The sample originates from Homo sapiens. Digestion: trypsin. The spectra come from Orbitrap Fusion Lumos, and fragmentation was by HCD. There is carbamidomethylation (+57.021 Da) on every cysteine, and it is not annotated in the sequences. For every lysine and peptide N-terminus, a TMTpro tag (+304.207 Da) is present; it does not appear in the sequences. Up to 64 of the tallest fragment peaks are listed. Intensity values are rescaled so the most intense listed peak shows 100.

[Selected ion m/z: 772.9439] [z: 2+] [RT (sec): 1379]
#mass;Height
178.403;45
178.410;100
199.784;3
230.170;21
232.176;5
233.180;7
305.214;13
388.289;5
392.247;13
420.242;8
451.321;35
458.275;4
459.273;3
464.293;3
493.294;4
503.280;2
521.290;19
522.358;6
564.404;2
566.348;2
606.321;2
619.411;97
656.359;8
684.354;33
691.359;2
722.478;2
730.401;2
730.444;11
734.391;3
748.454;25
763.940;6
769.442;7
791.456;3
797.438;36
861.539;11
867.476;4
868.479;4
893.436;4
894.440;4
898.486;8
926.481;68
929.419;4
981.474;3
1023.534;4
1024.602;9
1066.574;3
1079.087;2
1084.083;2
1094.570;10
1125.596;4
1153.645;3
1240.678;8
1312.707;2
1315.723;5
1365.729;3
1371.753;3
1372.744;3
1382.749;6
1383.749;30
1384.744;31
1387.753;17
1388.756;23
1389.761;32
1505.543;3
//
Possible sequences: {"SEYIEPAK": "99%"}
Modifications: only the fixed ones
Formula: C58[13C]14H115N11[15N]4O21
Precursor mass error: -0.7 ppm
Share of listed intensity explained: 51%
Bonds covered: 7 of 7
Source protein: Protein virilizer homolog (VIRMA, Q69YN4)
Species: Homo sapiens
Measured neutral mass: 1543.873 Da
Residues the ladder does not order: none
Fragment annotation: {"cleaved tag": 305.214, "b1+": 392.247, "y1+": 451.321, "a2+": 493.294, "b2-H2O+": 503.280, "b2+": 521.290, "y2+": 522.358, "y3+": 619.411, "a3+": 656.359, "b3+": 684.354, "y4-H2O+": 730.444, "y4+": 748.454, "p-H2O++": 763.940, "a4+": 769.442, "b4+": 797.438, "y5+": 861.539, "a5+": 898.486, "b5+": 926.481, "b6+": 1023.534, "y6+": 1024.602, "a7+": 1066.574, "b7+": 1094.570, "y7+": 1153.645}